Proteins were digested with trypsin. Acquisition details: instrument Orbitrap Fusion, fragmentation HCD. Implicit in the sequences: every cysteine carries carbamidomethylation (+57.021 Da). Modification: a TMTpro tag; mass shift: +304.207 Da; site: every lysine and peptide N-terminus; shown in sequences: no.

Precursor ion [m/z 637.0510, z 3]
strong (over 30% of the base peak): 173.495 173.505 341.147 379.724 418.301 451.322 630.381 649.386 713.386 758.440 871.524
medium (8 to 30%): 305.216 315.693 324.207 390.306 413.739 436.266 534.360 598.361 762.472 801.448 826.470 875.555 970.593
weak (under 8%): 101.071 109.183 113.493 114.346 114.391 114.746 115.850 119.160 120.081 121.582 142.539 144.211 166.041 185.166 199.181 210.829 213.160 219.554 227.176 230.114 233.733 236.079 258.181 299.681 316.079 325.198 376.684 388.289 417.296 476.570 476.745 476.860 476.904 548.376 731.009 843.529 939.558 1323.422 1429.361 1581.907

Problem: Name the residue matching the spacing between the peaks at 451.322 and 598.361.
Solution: Between the peaks lies a gap of 147.039, matching methionine (M) with oxidation, for which the residue mass is 147.035.

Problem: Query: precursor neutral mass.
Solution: Evaluating 3 × (m/z − 1.00728) gives 1908.131 Da.

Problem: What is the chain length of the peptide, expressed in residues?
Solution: Length: 11 residues.

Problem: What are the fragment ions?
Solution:
* 451.32 = y1
* 598.36 = y2
* 299.68 = y2++
* 713.39 = y3
* 826.47 = y4
* 413.74 = y4++
* 939.56 = y5
* 418.30 = b1
* 630.38 = b3
* 758.44 = b4
* 871.52 = b5
* 970.59 = b6
* 534.36 = y2-CH4SO
* 649.39 = y3-CH4SO
* 762.47 = y4-CH4SO
* 875.56 = y5-CH4SO
* 390.31 = a1
* 843.53 = a5
* 185.17 = internal LV-CO
* 199.18 = internal IL-CO
* 213.16 = internal LV
* 227.18 = internal IL
* 341.15 = internal PDQ
* 101.07 = imm. Q
* 305.22 = whole tag

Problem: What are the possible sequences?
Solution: IPDQLVILDM[+15.9949]K
How sure: near certain

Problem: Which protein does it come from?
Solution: Transmembrane emp24 domain-containing protein 10 (Tmed10, Q9D1D4), residues 117 to 127.

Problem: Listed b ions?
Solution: b1, b3, b4, b5 and b6.